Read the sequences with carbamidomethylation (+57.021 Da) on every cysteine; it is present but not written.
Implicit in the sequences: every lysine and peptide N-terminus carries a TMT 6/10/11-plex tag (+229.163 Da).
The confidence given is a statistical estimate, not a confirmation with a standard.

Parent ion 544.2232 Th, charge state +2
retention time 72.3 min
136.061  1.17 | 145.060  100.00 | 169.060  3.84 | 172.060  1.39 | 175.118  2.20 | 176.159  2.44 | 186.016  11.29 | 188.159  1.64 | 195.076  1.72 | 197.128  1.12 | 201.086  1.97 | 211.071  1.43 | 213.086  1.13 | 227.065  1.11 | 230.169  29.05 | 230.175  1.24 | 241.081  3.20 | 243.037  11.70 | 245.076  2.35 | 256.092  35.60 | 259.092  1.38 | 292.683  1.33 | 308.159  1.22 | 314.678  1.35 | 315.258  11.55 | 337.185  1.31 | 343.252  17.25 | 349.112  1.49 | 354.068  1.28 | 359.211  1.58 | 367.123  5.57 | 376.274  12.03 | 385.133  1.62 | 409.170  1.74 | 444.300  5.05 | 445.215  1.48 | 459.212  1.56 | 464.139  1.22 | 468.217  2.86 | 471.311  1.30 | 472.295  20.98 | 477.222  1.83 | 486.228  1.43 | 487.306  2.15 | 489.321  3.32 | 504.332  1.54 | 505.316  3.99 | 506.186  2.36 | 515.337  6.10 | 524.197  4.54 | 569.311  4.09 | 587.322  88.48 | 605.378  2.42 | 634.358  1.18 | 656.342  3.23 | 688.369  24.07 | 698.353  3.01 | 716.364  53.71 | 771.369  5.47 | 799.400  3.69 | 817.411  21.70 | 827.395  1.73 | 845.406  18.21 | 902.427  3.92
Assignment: IEDEEGS(+79.97) - 90%; LEDEEGS(+79.97) - 5%
These differ only by I and L, which have the same mass.
Chemical formula: C38[13C]4H68N8[15N]O22P
Theoretical neutral mass: 1086.4321 Da
Precursor mass error: -0.2 ppm
Intensity explained: 76%
Bond coverage: 6 of 6
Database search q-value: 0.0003
Explained peaks under the best match: 145.060 y_2-H3PO4; 186.016 y_1; 227.065 ED-H2O internal; 230.169 intact tag; 241.081 EE-H2O internal; 243.037 y_2; 245.076 ED internal; 259.092 EE internal; 315.258 a_1; 343.252 b_1; 354.068 y_3-H2O; 444.300 a_2; 472.295 b_2; 569.311 b_3-H2O; 587.322 b_3; 688.369 a_4; 698.353 b_4-H2O; 716.364 b_4; 817.411 a_5; 827.395 b_5-H2O; 845.406 b_5; 902.427 b_6

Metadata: The sample is from Homo sapiens. SP3 cleanup, LysC/trypsin digestion, TMT-11plex labelling with pervanadate-treated pTyr booster channel; SH2-superbinder pTyr enrichment then Ti4+-IMAC pSer/pThr enrichment; high-pH reversed-phase fractionation; nanoLC C18 on a Q Exactive Plus in DDA mode. Sample conditions: material: cells; medium: IMDM with GlutaMAX and 10% fetal bovine serum; extract: pSer/pThr phosphopeptides (Ti4+-IMAC). Proteins were subjected to digestion with trypsin. Instrument used: Q Exactive Plus. Fragmentation used: HCD.